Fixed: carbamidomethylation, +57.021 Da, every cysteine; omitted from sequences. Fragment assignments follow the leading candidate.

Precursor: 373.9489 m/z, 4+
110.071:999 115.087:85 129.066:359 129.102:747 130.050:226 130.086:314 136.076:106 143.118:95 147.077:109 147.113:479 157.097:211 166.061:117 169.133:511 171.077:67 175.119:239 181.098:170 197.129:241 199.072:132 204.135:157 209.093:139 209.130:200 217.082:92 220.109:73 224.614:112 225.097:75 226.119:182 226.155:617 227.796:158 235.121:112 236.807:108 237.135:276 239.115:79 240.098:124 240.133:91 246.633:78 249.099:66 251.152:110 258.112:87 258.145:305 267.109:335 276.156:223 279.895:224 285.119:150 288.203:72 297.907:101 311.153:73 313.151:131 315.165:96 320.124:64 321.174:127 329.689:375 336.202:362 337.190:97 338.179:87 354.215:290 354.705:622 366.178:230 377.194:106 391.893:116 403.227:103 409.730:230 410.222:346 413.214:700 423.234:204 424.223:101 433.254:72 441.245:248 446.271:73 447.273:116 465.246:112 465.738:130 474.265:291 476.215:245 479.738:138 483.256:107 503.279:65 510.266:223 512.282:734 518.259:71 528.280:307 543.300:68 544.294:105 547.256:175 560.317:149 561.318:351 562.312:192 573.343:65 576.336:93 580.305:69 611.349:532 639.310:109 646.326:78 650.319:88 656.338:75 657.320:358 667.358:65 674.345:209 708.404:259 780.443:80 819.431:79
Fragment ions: immonium H 110.071, y1-H2O 129.102, y1-NH3 130.086, y1 147.113, int PV-CO 169.133, int PV 197.129, int SE-H2O 199.072, b2-NH3 209.130, int SE 217.082, int PQ 226.119, b2 226.155, y6(3+) 236.807, int VH 237.135, int HE-CO 239.115, int HE-H2O 249.099, y2-H2O 258.145, int HE 267.109, y2 276.156, int PQS 313.151, b3-H2O 336.202, b3-NH3 337.190, b3 354.215, y6(2+) 354.705, int VHE 366.178, y7-H2O(2+) 409.730, y7-NH3(2+) 410.222, y3 413.214, b4-H2O 423.234, b4-NH3 424.223, int PVVH 433.254, b4 441.245, int VVHE 465.246, y8(2+) 483.256, b5-H2O 510.266, y4 512.282, y9-NH3(2+) 518.259, b5 528.280, y5 611.349, b6-H2O 639.310, b6 657.320, y6 708.404, y7-NH3 819.431
Proposed peptide: KPQSSEQPVVHEK
How sure: 99%
Elemental formula: C64H105N19O22 | Monoisotopic mass: 1491.7682 Da | Bond coverage: 11 of 12 | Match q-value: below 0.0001 | Order taken from the database: K1-P2
Apparently also in the isolation window: KAM[Oxidation]EAVAAQGK (3+), giving y2 204.135, y4 403.227, y5 474.265, b4 476.215, b5 547.256, b6 646.326

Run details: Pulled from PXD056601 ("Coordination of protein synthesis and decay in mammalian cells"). The sample material stems from Mus musculus. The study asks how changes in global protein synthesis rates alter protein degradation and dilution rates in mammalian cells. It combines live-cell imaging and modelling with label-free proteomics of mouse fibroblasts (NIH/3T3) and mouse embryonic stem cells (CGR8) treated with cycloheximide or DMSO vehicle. The enzyme used for digestion was trypsin. Instrument: Orbitrap Exploris 480 (fragmentation by HCD).